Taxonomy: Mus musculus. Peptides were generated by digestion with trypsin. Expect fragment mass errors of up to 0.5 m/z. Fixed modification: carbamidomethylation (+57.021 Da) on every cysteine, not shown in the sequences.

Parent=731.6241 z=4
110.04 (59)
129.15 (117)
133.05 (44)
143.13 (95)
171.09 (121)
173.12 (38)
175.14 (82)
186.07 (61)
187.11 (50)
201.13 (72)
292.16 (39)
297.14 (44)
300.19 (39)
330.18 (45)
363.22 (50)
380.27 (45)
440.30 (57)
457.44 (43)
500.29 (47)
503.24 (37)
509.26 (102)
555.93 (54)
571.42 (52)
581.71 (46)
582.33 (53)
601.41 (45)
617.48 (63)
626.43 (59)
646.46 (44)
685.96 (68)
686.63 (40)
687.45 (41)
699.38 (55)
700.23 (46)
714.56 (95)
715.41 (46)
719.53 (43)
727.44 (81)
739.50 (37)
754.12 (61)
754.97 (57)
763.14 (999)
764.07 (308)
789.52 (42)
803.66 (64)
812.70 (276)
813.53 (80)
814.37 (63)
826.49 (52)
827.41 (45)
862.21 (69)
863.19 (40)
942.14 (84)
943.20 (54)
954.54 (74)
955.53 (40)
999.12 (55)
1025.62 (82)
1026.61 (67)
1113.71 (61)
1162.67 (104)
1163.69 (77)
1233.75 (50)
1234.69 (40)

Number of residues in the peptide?
Residues: 26.

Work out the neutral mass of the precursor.
Taking the proton mass 1.00728 off the m/z and then multiplying by 4 gives 2922.467 Da.

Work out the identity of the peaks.
ion	m/z
y1	175.14
y3	440.30
y4	626.43
y5	727.44
y6	826.49
y7	954.54
y8	1025.62
y9	1162.67
y10^2	617.48
y11^2	685.96
y12^2	714.56
y13^2	763.14
y13^3	509.26
y14^2	812.70
y15^2	862.21
y16^2	942.14
y17^2	999.12
b2	171.09
b3	300.19
b7	699.38
a2	143.13
Imm-H	110.04
y7 13C	955.53
y8 13C	1026.61
y9 13C	1163.69

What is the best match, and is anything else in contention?
VAEGQTLDLNCVVPGHAHAQVTWHKR (confidence 99%)

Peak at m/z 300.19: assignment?
m/z 300.19 is identified as b3, representing the first 3 residues (VAE), charge 1+.

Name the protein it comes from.
Basement membrane-specific heparan sulfate proteoglycan core protein (Hspg2, Q05793), residues 2063 to 2088.